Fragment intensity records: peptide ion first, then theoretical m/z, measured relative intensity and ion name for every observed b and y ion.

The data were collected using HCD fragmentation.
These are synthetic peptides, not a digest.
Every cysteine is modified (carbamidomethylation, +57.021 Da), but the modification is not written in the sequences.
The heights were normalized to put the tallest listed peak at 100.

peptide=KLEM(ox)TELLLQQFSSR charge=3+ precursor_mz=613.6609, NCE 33
m/z=175.12, I=13 y1;
m/z=242.19, I=3 b2;
m/z=262.15, I=11 y2;
m/z=349.18, I=37 y3;
m/z=371.23, I=3 b3;
m/z=374.68, I=5 b6(2+);
m/z=376.69, I=2 y6(2+);
m/z=431.22, I=3 b7(2+);
m/z=496.25, I=73 y4;
m/z=518.26, I=3 b4;
m/z=619.31, I=5 b5;
m/z=624.31, I=91 y5;
m/z=748.35, I=39 b6;
m/z=752.37, I=100 y6;
m/z=861.44, I=74 b7;
m/z=865.45, I=48 y7;
m/z=974.52, I=62 b8;
m/z=978.54, I=8 y8;
m/z=1087.61, I=13 b9;
m/z=1091.62, I=3 y9;
m/z=1215.67, I=2 b10

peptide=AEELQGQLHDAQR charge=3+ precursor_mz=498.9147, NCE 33
m/z=175.12, I=19 y1;
m/z=201.09, I=100 b2;
m/z=303.18, I=6 y2;
m/z=313.65, I=27 y5(2+);
m/z=330.13, I=30 b3;
m/z=370.20, I=16 y6(2+);
m/z=374.21, I=52 y3;
m/z=434.23, I=4 y7(2+);
m/z=443.21, I=3 b4;
m/z=462.74, I=78 y8(2+);
m/z=489.24, I=59 y4;
m/z=526.77, I=23 y9(2+);
m/z=583.31, I=42 y10(2+);
m/z=626.30, I=91 y5;
m/z=647.83, I=29 y11(2+);
m/z=712.35, I=4 y12(2+);
m/z=739.38, I=49 y6;
m/z=867.44, I=13 y7;
m/z=924.46, I=66 y8;
m/z=1052.52, I=13 y9

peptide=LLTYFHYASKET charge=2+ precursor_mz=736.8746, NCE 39
m/z=120.07, I=34 y1;
m/z=227.18, I=100 b2;
m/z=249.11, I=3 y2;
m/z=328.22, I=38 b3;
m/z=377.20, I=14 y3;
m/z=418.20, I=5 y7(2+);
m/z=464.24, I=10 y4;
m/z=491.29, I=1 b4;
m/z=491.74, I=1 y8(2+);
m/z=535.27, I=9 y5;
m/z=638.35, I=3 b5;
m/z=680.33, I=6 y11(2+);
m/z=698.34, I=30 y6;
m/z=775.41, I=8 b6;
m/z=835.39, I=14 y7;
m/z=938.48, I=4 b7;
m/z=982.46, I=6 y8;
m/z=1096.55, I=2 b9;
m/z=1145.53, I=3 y9;
m/z=1246.57, I=3 y10

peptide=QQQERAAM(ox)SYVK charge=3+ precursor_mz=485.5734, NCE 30
m/z=147.11, I=57 y1;
m/z=246.18, I=17 y2;
m/z=257.12, I=8 b2;
m/z=409.24, I=3 y3;
m/z=471.25, I=39 y8(2+);
m/z=496.28, I=24 y4;
m/z=523.74, I=7 b9(2+);
m/z=535.77, I=64 y9(2+);
m/z=599.80, I=100 y10(2+);
m/z=643.31, I=24 y5;
m/z=654.80, I=7 b11(2+);
m/z=663.83, I=21 y11(2+);
m/z=714.35, I=10 y6;
m/z=785.39, I=3 y7

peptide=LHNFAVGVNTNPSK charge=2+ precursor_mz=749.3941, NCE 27
m/z=147.11, I=12 y1;
m/z=234.14, I=2 y2;
m/z=251.15, I=100 b2;
m/z=331.20, I=26 y3;
m/z=365.19, I=28 b3;
m/z=445.24, I=6 y4;
m/z=512.26, I=17 b4;
m/z=546.29, I=5 y5;
m/z=583.30, I=23 b5;
m/z=584.30, I=6 b11(2+);
m/z=660.33, I=16 y6;
m/z=682.37, I=24 b6;
m/z=692.85, I=50 y13(2+);
m/z=739.39, I=4 b7;
m/z=759.40, I=6 y7;
m/z=816.42, I=49 y8;
m/z=838.46, I=9 b8;
m/z=915.49, I=31 y9;
m/z=952.50, I=2 b9;
m/z=986.53, I=29 y10;
m/z=1053.55, I=2 b10;
m/z=1133.59, I=26 y11;
m/z=1167.59, I=9 b11;
m/z=1247.64, I=73 y12

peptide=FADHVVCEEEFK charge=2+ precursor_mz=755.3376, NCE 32
m/z=147.11, I=36 y1;
m/z=219.11, I=10 b2;
m/z=294.18, I=63 y2;
m/z=334.14, I=6 b3;
m/z=415.19, I=2 b7(2+);
m/z=423.22, I=14 y3;
m/z=471.20, I=61 b4;
m/z=479.71, I=4 b8(2+);
m/z=544.23, I=3 b9(2+);
m/z=552.27, I=19 y4;
m/z=570.27, I=70 b5;
m/z=588.77, I=36 y9(2+);
m/z=608.75, I=2 b10(2+);
m/z=646.28, I=18 y10(2+);
m/z=669.34, I=35 b6;
m/z=681.31, I=11 y5;
m/z=681.80, I=12 y11(2+);
m/z=829.37, I=11 b7;
m/z=841.34, I=43 y6;
m/z=940.41, I=100 y7;
m/z=958.41, I=17 b8;
m/z=1039.48, I=48 y8;
m/z=1087.45, I=20 b9;
m/z=1176.54, I=8 y9;
m/z=1216.49, I=30 b10;
m/z=1291.56, I=8 y10;
m/z=1363.56, I=5 b11

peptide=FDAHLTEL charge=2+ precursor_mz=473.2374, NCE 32
m/z=132.10, I=100 y1;
m/z=263.10, I=15 b2;
m/z=342.19, I=5 y6(2+);
m/z=343.17, I=12 b6(2+);
m/z=407.69, I=12 b7(2+);
m/z=471.20, I=47 b4;
m/z=584.28, I=36 b5;
m/z=683.37, I=9 y6;
m/z=685.33, I=28 b6;
m/z=798.40, I=11 y7;
m/z=814.37, I=32 b7

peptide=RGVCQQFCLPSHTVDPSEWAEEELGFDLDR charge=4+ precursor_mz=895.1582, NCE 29
m/z=175.12, I=12 y1;
m/z=290.15, I=7 y2;
m/z=403.23, I=11 y3;
m/z=418.22, I=3 y7(2+);
m/z=473.23, I=3 b4;
m/z=518.26, I=18 y4;
m/z=518.73, I=3 b8(2+);
m/z=665.33, I=28 y5;
m/z=722.35, I=100 y6;
m/z=729.35, I=3 b6;
m/z=762.35, I=4 b19(3+);
m/z=786.02, I=4 b20(3+);
m/z=786.36, I=14 b13(2+);
m/z=835.43, I=34 y7;
m/z=835.90, I=8 b14(2+);
m/z=876.41, I=8 b7;
m/z=893.41, I=52 b15(2+);
m/z=941.94, I=3 b16(2+);
m/z=950.43, I=3 y24(3+);
m/z=964.47, I=22 y8;
m/z=1036.45, I=7 b8;
m/z=1049.98, I=73 b18(2+);
m/z=1093.52, I=15 y9;
m/z=1143.02, I=21 b19(2+);
m/z=1149.53, I=11 b9;
m/z=1178.53, I=19 b20(2+);
m/z=1222.56, I=13 y10;
m/z=1243.05, I=10 b21(2+);
m/z=1293.60, I=10 y11;
m/z=1307.58, I=4 b22(2+);
m/z=1372.10, I=9 b23(2+);
m/z=1470.67, I=3 b12

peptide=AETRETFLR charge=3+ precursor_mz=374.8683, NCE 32
m/z=175.12, I=38 y1;
m/z=201.09, I=9 b2;
m/z=288.20, I=13 y2;
m/z=411.24, I=6 y6(2+);
m/z=435.27, I=13 y3;
m/z=458.24, I=1 b4;
m/z=461.76, I=100 y7(2+);
m/z=526.28, I=39 y8(2+);
m/z=536.32, I=14 y4;
m/z=665.36, I=16 y5

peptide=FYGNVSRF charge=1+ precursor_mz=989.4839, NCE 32
m/z=311.14, I=10 b2;
m/z=322.19, I=2 y2;
m/z=368.16, I=4 b3;
m/z=409.22, I=5 y3;
m/z=482.20, I=18 b4;
m/z=581.27, I=12 b5;
m/z=679.35, I=3 y6;
m/z=824.40, I=15 b7;
m/z=842.42, I=100 y7

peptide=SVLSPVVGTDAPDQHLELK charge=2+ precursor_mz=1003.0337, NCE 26
m/z=187.11, I=10 b2;
m/z=260.20, I=7 y2;
m/z=300.19, I=15 b3;
m/z=387.22, I=22 b4;
m/z=389.24, I=6 y3;
m/z=484.28, I=5 b5;
m/z=502.32, I=5 y4;
m/z=583.34, I=15 b6;
m/z=639.38, I=5 y5;
m/z=682.41, I=17 b7;
m/z=711.86, I=7 y13(2+);
m/z=739.43, I=4 b8;
m/z=767.44, I=7 y6;
m/z=809.93, I=100 y15(2+);
m/z=840.48, I=4 b9;
m/z=853.44, I=39 y16(2+);
m/z=882.47, I=2 y7;
m/z=909.98, I=17 y17(2+);
m/z=929.98, I=3 b18(2+);
m/z=955.51, I=6 b10;
m/z=979.52, I=25 y8;
m/z=1026.55, I=6 b11;
m/z=1050.56, I=21 y9;
m/z=1165.58, I=10 y10;
m/z=1238.63, I=2 b13;
m/z=1266.63, I=10 y11;
m/z=1323.65, I=54 y12;
m/z=1422.72, I=13 y13;
m/z=1503.74, I=2 b15;
m/z=1521.79, I=2 y14;
m/z=1616.83, I=2 b16;
m/z=1618.84, I=13 y15;
m/z=1705.88, I=2 y16